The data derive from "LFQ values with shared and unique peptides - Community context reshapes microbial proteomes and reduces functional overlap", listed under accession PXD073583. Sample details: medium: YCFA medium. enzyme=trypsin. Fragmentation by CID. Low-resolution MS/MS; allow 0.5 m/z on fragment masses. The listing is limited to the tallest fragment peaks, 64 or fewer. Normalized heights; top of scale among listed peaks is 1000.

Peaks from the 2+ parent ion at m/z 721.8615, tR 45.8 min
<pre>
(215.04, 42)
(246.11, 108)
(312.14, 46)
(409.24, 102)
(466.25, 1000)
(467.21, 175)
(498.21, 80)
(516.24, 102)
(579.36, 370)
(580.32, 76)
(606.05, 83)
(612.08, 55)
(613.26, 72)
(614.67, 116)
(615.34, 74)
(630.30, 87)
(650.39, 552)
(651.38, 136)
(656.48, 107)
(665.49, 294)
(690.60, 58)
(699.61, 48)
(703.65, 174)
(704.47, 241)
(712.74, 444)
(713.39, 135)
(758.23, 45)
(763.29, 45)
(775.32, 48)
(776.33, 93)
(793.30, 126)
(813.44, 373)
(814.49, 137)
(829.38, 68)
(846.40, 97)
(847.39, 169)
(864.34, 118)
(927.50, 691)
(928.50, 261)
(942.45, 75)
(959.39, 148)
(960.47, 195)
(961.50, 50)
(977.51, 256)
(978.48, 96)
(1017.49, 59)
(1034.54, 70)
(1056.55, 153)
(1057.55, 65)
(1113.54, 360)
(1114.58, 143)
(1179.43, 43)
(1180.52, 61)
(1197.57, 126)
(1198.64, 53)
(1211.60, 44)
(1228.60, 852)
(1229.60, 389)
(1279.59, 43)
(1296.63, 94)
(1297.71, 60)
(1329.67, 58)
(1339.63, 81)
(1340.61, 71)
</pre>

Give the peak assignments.
246.11 is y2 | 409.24 is y3 | 466.25 is y4 | 579.36 is y5 | 650.39 is y6 | 813.44 is y7 | 927.50 is y8 | 1056.55 is y9 | 1113.54 is y10 | 1228.60 is y11 | 1329.67 is y12 | 665.49 is y12^2+ | 215.04 is b2 | 516.24 is b5 | 630.30 is b6 | 793.30 is b7 | 864.34 is b8 | 977.51 is b9 | 1034.54 is b10 | 1197.57 is b11 | 1296.63 is b12 | 1211.60 is y11-NH3 | 656.48 is y12-H2O^2+ | 312.14 is b3-H2O | 498.21 is b5-H2O | 613.26 is b6-NH3 | 775.32 is b7-H2O | 776.33 is b7-NH3 | 846.40 is b8-H2O | 847.39 is b8-NH3 | 959.39 is b9-H2O | 960.47 is b9-NH3 | 1017.49 is b10-NH3 | 1179.43 is b11-H2O | 1180.52 is b11-NH3 | 1279.59 is b12-NH3 | 712.74 is p-H2O^2+ | 467.21 is y4 M+1 | 580.32 is y5 M+1 | 651.38 is y6 M+1 | 814.49 is y7 M+1 | 928.50 is y8 M+1 | 961.50 is b9-NH3 M+1 | 978.48 is b9 M+1 | 1057.55 is y9 M+1 | 1114.58 is y10 M+1 | 1198.64 is b11 M+1 | 1229.60 is y11 M+1 | 1297.71 is b12 M+1

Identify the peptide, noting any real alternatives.
- LTDGENYAIGYVK 99%

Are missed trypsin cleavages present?
There are none.

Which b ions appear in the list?
b2, b5, b6, b7, b8, b9, b10, b11 and b12.